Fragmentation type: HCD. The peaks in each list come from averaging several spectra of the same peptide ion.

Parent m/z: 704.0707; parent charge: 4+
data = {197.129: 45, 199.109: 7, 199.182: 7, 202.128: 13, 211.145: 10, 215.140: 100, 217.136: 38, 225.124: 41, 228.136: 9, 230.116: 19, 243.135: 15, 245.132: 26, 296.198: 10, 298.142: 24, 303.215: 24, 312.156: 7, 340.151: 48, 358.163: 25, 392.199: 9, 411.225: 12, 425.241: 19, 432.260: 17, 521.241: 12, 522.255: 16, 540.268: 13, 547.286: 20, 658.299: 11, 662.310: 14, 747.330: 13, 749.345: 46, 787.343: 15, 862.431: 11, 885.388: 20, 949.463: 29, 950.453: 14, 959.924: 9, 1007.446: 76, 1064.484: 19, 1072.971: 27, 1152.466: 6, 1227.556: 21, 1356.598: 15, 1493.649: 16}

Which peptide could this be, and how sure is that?
E[Glu->pyro-Glu]LDISIM[Oxidation]PFFEHEYDSLSDDEKR, probability 99%

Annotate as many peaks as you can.
- 197.129: a2
- 217.136: int(PF-28)
- 225.124: b2
- 245.132: int(PF)
- 303.215: y2
- 312.156: a3
- 340.151: b3
- 392.199: int(PFF)
- 432.260: y3
- 521.241: int(PFFE)
- 522.255: b5-18
- 540.268: b5
- 547.286: y4
- 658.299: int(PFFEH)
- 662.310: y5
- 747.330: y12^2
- 749.345: y6
- 787.343: int(PFFEHE)
- 862.431: y7
- 885.388: y14^2
- 949.463: y8
- 950.453: y8 M+1
- 1007.446: y16^2
- 1064.484: y9
- 1227.556: y10
- 1356.598: y11
- 1493.649: y12

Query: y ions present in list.
y2, y3, y4, y5, y6, y7, y8, y9, y10, y11, y12, y14 and y16.

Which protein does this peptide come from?
FAD assembly factor SdhE (sdhE, P64559), residues 19 to 41.

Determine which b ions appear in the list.
b2, b3 and b5.